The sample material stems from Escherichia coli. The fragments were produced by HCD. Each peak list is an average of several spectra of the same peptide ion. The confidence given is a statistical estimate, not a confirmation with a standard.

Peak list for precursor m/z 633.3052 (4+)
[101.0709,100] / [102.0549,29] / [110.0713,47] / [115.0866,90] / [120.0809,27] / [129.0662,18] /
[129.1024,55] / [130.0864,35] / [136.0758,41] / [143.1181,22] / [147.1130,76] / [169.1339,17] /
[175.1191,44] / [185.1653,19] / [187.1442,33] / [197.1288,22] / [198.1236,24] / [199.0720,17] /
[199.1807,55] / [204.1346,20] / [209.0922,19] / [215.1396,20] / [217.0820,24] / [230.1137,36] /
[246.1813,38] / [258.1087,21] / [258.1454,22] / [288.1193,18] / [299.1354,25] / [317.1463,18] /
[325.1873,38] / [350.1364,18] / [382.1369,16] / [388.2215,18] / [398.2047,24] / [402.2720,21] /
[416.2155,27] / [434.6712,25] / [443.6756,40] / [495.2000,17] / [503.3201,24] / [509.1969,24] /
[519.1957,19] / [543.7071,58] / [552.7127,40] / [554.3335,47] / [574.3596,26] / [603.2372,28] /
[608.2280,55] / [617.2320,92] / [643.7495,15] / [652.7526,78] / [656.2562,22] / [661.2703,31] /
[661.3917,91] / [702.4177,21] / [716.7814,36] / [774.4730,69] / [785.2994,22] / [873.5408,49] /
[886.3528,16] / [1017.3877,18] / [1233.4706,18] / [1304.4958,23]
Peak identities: 147.11 y1; 246.18 y2; 402.27 y4; 503.32 y5; 574.36 y6; 661.39 y7; 774.47 y8; 873.54 y9; 382.14 b3; 519.20 b4; 656.26 b5; 785.30 b6; 886.35 b7; 443.68 b7 2+; 1017.39 b8; 509.20 b8 2+; 552.71 b9 2+; 1233.47 b10; 617.23 b10 2+; 1304.50 b11; 652.75 b11 2+; 716.78 b12 2+; 129.10 y1-H2O; 130.09 y1-NH3; 434.67 b7-H2O 2+; 543.71 b9-H2O 2+; 608.23 b10-H2O 2+; 643.75 b11-H2O 2+; 217.08 a2; 230.11 int. ATG; 258.15 int. TGV; 288.12 int. SEA; 317.15 int. SATG; 325.19 int. PQV; 101.07 Imm-Q; 102.05 Imm-E; 110.07 Imm-H
Proposed sequence: N(deam)EHHHETMSEAQPQVISATGVVK
Estimated confidence: near certain, 99%
Other contenders: n/a
PTMs: deamidation on N1
Bonds covered: 18 of 22
Order taken from the database: N1-H3, P13-Q14, G20-V21